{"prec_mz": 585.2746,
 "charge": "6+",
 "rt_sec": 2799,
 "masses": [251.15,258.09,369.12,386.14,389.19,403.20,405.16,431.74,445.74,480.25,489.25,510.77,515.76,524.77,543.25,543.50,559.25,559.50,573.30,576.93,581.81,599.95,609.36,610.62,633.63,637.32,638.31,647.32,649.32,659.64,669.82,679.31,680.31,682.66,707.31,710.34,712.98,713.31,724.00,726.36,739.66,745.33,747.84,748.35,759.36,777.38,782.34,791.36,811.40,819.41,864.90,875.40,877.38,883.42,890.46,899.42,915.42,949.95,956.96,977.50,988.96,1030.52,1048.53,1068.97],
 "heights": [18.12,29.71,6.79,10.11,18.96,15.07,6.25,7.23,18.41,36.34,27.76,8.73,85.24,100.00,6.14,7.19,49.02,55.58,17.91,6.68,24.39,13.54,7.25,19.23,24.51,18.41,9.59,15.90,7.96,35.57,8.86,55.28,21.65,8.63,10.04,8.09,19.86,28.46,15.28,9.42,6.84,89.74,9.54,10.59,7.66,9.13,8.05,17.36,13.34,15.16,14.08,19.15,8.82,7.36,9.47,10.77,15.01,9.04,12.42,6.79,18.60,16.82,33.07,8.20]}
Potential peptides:
  LHNFHQLSAPQPC[+57.0215]FTFSHPNRDPM[+15.9949]IDNNR - 99%
Formula: C152H224N48O45S2 | Calculated monoisotopic mass: 3505.6157 Da | Bonds covered: 17 of 28 | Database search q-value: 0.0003 | Precursor neutral mass: 3505.604 Da | Residues whose order the peaks leave open: L1-H2, N3-H5, P19-D22, P23-D26, N27-R29
Interpreted peaks: b9²⁺ = 524.77, y18³⁺ = 745.33, b9-H2O²⁺ = 515.76, y11²⁺ = 679.31, b8-H2O²⁺ = 480.25, y16³⁺ = 659.64, b9 = 1048.53, int PC[+57.0215] = 258.09, y17³⁺+i = 713.31, b8²⁺ = 489.25, y17³⁺ = 712.98, y15³⁺ = 610.62, y7 = 875.40, b6²⁺ = 389.19, y16²⁺ = 988.96, b7²⁺ = 445.74, b11²⁺ = 637.32, b2 = 251.15, b10²⁺ = 573.30, y13²⁺ = 791.36, b9-H2O = 1030.52, y11-CH4SO²⁺ = 647.32, y3 = 403.20, y15²⁺ = 915.42, y14²⁺ = 864.90, y7-CH4SO = 811.40, y16-CH4SO²⁺ = 956.96, y12²⁺+i = 748.35, y12²⁺ = 747.84, b7 = 890.46, b6 = 777.38, y17²⁺ = 1068.97, b5 = 649.32, b6-H2O = 759.36, y15-CH4SO²⁺ = 883.42, b8 = 977.50, y14³⁺ = 576.93, int PC[+57.0215]F = 405.16

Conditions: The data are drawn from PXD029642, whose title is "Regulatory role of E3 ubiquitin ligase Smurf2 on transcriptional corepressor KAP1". The sample under study is from Homo sapiens. Recorded for this sample: strain: HEK293T; material: cells; genotype: FLAG-KAP1 overexpression. Peptides were produced with trypsin as the protease. MS/MS on Q Exactive, fragmentation by HCD.